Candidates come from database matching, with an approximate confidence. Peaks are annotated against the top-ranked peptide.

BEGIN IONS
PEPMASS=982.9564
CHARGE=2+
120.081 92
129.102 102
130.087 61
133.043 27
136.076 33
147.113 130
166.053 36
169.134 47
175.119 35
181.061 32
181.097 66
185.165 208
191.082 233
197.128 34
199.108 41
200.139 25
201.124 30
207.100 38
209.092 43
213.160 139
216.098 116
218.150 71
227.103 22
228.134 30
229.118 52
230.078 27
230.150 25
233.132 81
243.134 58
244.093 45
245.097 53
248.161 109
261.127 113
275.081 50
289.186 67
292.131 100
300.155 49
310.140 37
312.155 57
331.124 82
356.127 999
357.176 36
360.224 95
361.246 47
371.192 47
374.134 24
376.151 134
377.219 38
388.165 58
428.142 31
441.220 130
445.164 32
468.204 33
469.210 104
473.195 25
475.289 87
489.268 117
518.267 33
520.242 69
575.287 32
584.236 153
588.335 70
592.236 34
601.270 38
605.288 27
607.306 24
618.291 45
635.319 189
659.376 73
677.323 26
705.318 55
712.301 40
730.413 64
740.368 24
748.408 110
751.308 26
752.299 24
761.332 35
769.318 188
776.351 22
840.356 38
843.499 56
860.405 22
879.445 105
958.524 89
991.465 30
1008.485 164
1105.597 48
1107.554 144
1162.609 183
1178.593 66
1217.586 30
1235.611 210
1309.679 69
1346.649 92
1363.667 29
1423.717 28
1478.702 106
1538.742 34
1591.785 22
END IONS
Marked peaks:
129.102  y_1-18
130.087  y_1-17
133.043  immonium C(cam)
147.113  y_1
199.108  a_2
200.139  int. NL-28
201.124  int. LD-28
209.092  b_2-18
216.098  int. DQ-28
227.103  b_2
228.134  int. NL
229.118  int. LD
230.150  y_2-18
233.132  int. M(+15.99)L-28
244.093  int. DQ
245.097  int. PM(+15.99)
248.161  y_2
261.127  int. M(+15.99)L
275.081  int. C(+57.02)N
300.155  int. AVE
310.140  b_3-64
356.127  b_3-18
357.176  int. LDQ
361.246  y_3
374.134  b_3
376.151  int. M(+15.99)LD
388.165  int. LC(+57.02)N
469.210  b_4-18
475.289  y_4
584.236  b_5-18
601.270  int. PM(+15.99)LDQ
618.291  y_5-17
635.319  y_5
712.301  b_6-18
748.408  y_6
769.318  b_7-18
840.356  b_8-18
879.445  y_7
991.465  y_8-17
1008.485  y_8
1107.554  y_9
1178.593  y_10
1235.611  y_11
1346.649  y_12-17
1363.667  y_12
1478.702  y_13
1591.785  y_14
What it could be:
  EPM(+15.99)LDQGAVEMLC(+57.02)NLTK, probability 99%
Modifications: oxidation on M3 and carbamidomethylation on C13 | Chemical formula: C81H137N21O29S3 | Explained intensity: 58% | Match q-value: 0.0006 | Stretches of unproven order: E1-P2

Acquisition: Species in the dataset: Spodoptera frugiperda and Trichoplusia ni. Sample conditions: strain: Sf21; material: cells; extract: tryptic peptides, high pH reversed-phase prefractionated; method: MaxQuant Andromeda peak list, HCD FTMS. The proteins had been digested by trypsin. Charge deconvolution was applied to those fragments whose charge was readable.